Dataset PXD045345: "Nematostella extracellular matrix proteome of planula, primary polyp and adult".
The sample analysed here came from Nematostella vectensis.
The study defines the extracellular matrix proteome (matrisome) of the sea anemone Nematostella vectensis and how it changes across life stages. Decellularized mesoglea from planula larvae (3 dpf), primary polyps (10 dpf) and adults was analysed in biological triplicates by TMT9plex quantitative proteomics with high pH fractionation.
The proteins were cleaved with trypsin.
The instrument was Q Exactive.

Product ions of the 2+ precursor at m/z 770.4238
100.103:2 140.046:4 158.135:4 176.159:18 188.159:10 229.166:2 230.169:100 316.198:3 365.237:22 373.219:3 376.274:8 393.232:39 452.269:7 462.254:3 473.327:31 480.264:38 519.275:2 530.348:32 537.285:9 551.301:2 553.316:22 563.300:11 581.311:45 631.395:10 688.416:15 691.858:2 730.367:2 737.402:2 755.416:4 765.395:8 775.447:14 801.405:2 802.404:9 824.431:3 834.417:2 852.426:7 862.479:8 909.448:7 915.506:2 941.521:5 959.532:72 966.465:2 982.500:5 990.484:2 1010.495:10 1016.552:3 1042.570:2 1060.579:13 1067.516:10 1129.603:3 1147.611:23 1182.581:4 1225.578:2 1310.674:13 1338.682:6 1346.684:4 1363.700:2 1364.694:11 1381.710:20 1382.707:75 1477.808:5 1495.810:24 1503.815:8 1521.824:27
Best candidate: (+229.16)-YSTPSSGTGPK(+229.16), probability 0.99
Modifications: a TMT 6/10/11-plex tag on the N-terminus and a TMT 6/10/11-plex tag on K11 | Formula: C62[13C]8H112N14[15N]2O22 | Cleavages seen: 10 of 10 | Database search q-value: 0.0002 | Protein's organism: Nematostella vectensis | Order taken from the database: none
Explained peaks:
100.103 2 unassigned
140.046 4 unassigned
158.135 4 unassigned
176.159 18 unassigned
188.159 10 unassigned
229.166 2 unassigned
230.169 100 whole tag
316.198 3 unassigned
365.237 22 a1
373.219 3 unassigned
376.274 8 y1
393.232 39 b1
452.269 7 a2
462.254 3 b2-H2O
473.327 31 y2
480.264 38 b2
519.275 2 unassigned
530.348 32 y3
537.285 9 unassigned
551.301 2 unassigned
553.316 22 a3
563.300 11 b3-H2O
581.311 45 b3
631.395 10 y4
688.416 15 y5
691.858 2 unassigned
730.367 2 unassigned
737.402 2 a5
755.416 4 unassigned
765.395 8 b5
775.447 14 y6
801.405 2 unassigned
802.404 9 unassigned
824.431 3 a6
834.417 2 b6-H2O
852.426 7 b6
862.479 8 y7
909.448 7 b7
915.506 2 unassigned
941.521 5 y8-H2O
959.532 72 y8
966.465 2 unassigned
982.500 5 a8
990.484 2 unassigned
1010.495 10 b8
1016.552 3 unassigned
1042.570 2 y9-H2O
1060.579 13 y9
1067.516 10 b9
1129.603 3 y10-H2O
1147.611 23 y10
1182.581 4 unassigned
1225.578 2 unassigned
1310.674 13 unassigned
1338.682 6 unassigned
1346.684 4 unassigned
1363.700 2 unassigned
1364.694 11 unassigned
1381.710 20 unassigned
1382.707 75 unassigned
1477.808 5 unassigned
1495.810 24 unassigned
1503.815 8 unassigned
1521.824 27 unassigned